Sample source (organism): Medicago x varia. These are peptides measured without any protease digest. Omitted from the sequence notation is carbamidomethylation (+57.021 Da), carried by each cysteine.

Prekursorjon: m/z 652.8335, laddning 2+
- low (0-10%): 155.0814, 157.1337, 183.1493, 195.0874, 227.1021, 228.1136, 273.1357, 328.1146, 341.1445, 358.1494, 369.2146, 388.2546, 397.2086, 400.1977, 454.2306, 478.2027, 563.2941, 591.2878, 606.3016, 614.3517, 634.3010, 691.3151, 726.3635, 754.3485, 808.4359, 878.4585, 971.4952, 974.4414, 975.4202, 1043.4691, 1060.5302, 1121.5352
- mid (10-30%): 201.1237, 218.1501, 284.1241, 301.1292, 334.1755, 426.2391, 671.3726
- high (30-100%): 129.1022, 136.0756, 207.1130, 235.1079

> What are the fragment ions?
218.1501 = y2 +KA, 388.2546 = y4 +GL, 614.3517 = y6 +PE, 671.3726 = y7 +G, 808.4359 = y8 +H, 971.4952 = y9 +Y, 235.1079 = b2 +YA, 334.1755 = b3 +V, 634.3010 = b5 +YH, 691.3151 = b6 +G, 974.4414 = b9 +PEG, 201.1237 = y2-NH3, 207.1130 = a2, 606.3016 = a5, 155.0814 = int. GP, 195.0874 = int. HG, 227.1021 = int. PE, 273.1357 = int. YH-CO, 284.1241 = int. GPE, 301.1292 = int. YH, 341.1445 = int. GPEG, 358.1494 = int. YHG, 397.2086 = int. PEGL, 400.1977 = int. VYH, 136.0756 = imm. Y

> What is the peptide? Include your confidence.
YAVYHGPEGLKA, probability 0.99

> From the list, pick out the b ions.
b2, b3, b5, b6 and b9.

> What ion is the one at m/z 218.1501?
The peak at m/z 218.1501 is y2: the last 2 residues (KA), charge 1+.

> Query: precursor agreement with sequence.
Computed m/z 652.8353, giving -2.8 ppm error.

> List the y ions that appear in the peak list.
y2, y4, y6, y7, y8 and y9.